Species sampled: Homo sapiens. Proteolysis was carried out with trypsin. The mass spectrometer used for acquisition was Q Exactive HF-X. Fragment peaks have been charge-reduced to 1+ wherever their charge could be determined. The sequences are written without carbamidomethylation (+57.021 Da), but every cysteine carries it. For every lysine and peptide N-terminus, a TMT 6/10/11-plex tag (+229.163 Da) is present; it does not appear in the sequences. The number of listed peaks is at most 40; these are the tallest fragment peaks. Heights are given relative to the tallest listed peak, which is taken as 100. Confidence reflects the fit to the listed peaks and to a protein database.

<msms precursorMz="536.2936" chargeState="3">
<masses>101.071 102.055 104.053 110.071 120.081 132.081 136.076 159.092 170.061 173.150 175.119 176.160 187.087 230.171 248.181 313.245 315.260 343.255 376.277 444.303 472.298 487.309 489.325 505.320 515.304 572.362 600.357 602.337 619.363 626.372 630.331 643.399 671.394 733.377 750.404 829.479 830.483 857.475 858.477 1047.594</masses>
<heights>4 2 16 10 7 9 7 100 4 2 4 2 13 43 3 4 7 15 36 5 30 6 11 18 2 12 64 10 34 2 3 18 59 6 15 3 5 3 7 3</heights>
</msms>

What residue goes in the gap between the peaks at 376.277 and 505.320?
Taking the difference yields 129.043, in agreement with glutamate (E), residue mass 129.043.

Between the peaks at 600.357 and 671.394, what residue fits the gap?
The separation is 71.037, consistent with alanine (A) at residue mass 71.037.

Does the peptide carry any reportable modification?
Negative.

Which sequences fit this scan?
LEQAWMNEK - 99%

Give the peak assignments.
{"imm(Q)": 101.071, "imm(E)": 102.055, "imm(M)": 104.053, "imm(W)": 159.092, "tag ion": 230.171, "a1": 315.260, "b1": 343.255, "y1": 376.277, "a2": 444.303, "b2": 472.298, "y2-H2O": 487.309, "y2": 505.320, "a3": 572.362, "b3": 600.357, "y3-NH3": 602.337, "y3": 619.363, "a4": 643.399, "b4": 671.394, "y4-NH3": 733.377, "y4": 750.404, "a5": 829.479, "b5": 857.475}

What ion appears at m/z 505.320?
Ion y2 is the peak at m/z 505.320: the last 2 residues (EK), charge 1+.

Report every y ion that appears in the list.
y1, y2, y3 and y4.